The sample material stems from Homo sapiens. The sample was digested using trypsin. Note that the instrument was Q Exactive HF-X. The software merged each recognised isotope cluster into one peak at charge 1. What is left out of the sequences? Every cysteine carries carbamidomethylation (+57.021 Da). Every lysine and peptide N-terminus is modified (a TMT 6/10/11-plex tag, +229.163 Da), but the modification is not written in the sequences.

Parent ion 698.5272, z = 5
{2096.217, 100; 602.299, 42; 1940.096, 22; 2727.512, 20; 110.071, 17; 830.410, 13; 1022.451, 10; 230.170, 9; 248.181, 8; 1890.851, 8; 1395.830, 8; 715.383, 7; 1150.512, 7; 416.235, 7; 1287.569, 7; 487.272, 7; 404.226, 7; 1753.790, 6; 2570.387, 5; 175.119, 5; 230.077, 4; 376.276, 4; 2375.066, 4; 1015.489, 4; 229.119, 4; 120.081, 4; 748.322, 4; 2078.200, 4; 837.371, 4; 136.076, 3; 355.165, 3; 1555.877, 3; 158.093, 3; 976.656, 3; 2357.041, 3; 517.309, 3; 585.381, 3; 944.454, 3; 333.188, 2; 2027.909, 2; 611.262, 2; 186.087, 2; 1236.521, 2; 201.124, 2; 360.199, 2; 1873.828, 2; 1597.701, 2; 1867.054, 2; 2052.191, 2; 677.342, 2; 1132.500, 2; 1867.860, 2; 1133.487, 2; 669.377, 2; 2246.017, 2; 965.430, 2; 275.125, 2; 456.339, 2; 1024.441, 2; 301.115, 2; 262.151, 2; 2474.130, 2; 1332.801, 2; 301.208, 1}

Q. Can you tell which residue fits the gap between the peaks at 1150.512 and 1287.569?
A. The observed gap, 137.057, agrees with the residue mass of histidine (H), 137.059.

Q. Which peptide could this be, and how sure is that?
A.
  ADADLDNAVEFAHHGVFYHQGQCCIAASR (confidence 99%)

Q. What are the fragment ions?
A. 175.119 y1; 262.151 y2; 333.188 y3; 404.226 y4; 517.309 y5; 677.342 y6; 837.371 y7; 965.430 y8; 1022.451 y9; 1150.512 y10; 1287.569 y11; 1597.701 y13; 1753.790 y15; 1890.851 y16; 2027.909 y17; 2246.017 y19; 2375.066 y20; 2474.130 y21; 301.208 b1; 416.235 b2; 487.272 b3; 602.299 b4; 715.383 b5; 830.410 b6; 944.454 b7; 1015.489 b8; 158.093 y1-NH3; 1132.500 y10-H2O; 1133.487 y10-NH3; 1873.828 y16-NH3; 2357.041 y20-H2O; 186.087 int NA; 201.124 int DL-CO; 229.119 int DL; 230.077 int DN; 275.125 int HH; 301.115 int DNA; 110.071 imm H; 120.081 imm F; 136.076 imm Y; 230.170 whole tag

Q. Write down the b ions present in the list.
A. b1, b2, b3, b4, b5, b6, b7 and b8.

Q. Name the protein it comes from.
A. Aldehyde dehydrogenase 1A1 (ALDH1A1, P00352), residues 280 to 308.

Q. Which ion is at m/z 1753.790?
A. Peak at m/z 1753.790, assigned y15: the last 15 residues (GVFYHQGQCCIAASR), charge 1+.